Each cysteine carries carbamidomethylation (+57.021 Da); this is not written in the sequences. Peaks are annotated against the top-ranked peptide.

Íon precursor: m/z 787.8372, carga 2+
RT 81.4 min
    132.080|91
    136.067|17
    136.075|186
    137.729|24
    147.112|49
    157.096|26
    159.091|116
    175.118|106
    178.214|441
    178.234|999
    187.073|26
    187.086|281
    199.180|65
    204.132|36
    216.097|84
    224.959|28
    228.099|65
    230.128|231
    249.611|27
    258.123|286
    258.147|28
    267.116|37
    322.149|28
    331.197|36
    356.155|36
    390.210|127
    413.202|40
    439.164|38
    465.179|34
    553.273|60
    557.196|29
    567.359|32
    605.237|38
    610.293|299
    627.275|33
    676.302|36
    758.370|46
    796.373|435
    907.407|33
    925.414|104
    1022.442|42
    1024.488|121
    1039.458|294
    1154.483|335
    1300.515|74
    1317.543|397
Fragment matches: y1 at 175.118, y3 at 390.210, y4 at 553.273, y5 at 610.293, y6 at 796.373, y7 at 925.414, y8 at 1039.458, y9 at 1154.483, y10 at 1317.543, b2 at 258.123, y7-H2O at 907.407, y10-NH3 at 1300.515, a2 at 230.128, internal-SQ at 216.097, internal-WYD at 465.179, imm. Y at 136.075, imm. W at 159.091
Best hit: AWYDNEWGYSQR - very strong, 99%
Mods: none; Molecular formula: C72H91N19O22; Matched intensity: 53%; Backbone bonds with an ion: 9 of 11; Neutral mass: 1573.660 Da; Termini: one end was not made by the enzyme

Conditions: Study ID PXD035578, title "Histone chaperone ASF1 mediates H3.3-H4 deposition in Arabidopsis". Taxon: Arabidopsis thaliana. Co-immunoprecipitation of epitope-tagged ASF1 from young inflorescences; urea digestion with Lys-C and trypsin; C18 desalting; 140 min nano-LC gradient on an in-house ReproSil C18 column; Orbitrap Fusion/Lumos MS/MS. Sample conditions: strain: Col-0; method: IP-MS, 140 min gradient, Orbitrap. Protease used: trypsin. How were the ions fragmented? By HCD.